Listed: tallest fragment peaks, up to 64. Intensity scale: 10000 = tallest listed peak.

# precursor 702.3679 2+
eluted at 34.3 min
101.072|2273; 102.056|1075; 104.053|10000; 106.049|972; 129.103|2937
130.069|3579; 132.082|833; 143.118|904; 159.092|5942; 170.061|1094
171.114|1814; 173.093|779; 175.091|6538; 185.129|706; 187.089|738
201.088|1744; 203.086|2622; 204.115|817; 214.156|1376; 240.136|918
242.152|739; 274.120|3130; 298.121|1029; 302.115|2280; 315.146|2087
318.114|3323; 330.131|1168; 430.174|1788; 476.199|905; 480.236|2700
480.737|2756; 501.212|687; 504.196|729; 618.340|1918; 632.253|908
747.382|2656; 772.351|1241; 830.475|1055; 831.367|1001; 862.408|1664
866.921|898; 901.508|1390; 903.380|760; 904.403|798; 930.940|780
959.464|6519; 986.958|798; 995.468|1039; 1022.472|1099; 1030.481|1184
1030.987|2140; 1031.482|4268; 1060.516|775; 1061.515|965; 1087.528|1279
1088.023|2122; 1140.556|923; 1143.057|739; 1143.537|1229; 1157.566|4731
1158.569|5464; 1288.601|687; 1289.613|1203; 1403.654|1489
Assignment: GLANM[+15.9949]AEEALAGLK (60%)
Matched peaks:
102.056	E immonium
104.053	M immonium
129.103	y1-H2O
143.118	a2
171.114	b2
214.156	a3
242.152	b3
830.475	y8
901.508	y9
903.380	b9
1087.528	b11

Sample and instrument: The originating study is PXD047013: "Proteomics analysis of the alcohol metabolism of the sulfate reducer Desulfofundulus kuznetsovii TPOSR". Taxon: Desulfofundulus sp. TPOSR. Recorded for this sample: strain: TPOSR (DSM 110707); genome: GCF_011393055.1; material: cells; treatment: methanol (20 mM) as electron donor; time: mid-exponential phase. The sample was digested using trypsin. Acquisition: HCD on Orbitrap Exploris 480.